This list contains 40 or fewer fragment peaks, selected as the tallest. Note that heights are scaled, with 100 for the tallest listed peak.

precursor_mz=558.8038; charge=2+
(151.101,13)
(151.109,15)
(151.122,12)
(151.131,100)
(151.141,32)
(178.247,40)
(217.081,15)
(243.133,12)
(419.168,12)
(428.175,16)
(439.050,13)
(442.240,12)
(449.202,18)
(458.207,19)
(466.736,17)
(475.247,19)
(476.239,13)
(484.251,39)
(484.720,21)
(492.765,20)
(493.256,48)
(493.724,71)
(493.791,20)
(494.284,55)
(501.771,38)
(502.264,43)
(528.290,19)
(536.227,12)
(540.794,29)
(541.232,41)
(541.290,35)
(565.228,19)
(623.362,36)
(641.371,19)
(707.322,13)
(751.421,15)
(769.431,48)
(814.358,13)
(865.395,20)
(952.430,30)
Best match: ERNKIQSEL
Match confidence: almost certain
Mods: none
Molecular formula: C46H81N15O17
Calculated monoisotopic mass: 1115.5935 Da
Precursor mass error: -0.4 ppm
Backbone bonds with an ion: 5 of 8
Protein match: Centrosomal protein of 83 kDa (CEP83, Q9Y592)
Protein positions: 340-348
Taxon: Homo sapiens
Peaks accounted for:
m/z 243.133: y2-H2O
m/z 476.239: y4
m/z 484.251: b8-H2O²⁺
m/z 493.256: b8²⁺
m/z 494.284: y8²⁺
m/z 528.290: b4
m/z 623.362: b5-H2O
m/z 641.371: b5
m/z 751.421: b6-H2O
m/z 769.431: b6

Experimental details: Sampled organism(s): Homo sapiens. Digestion: none; peptides measured without protease treatment. Fragmentation mode: CID.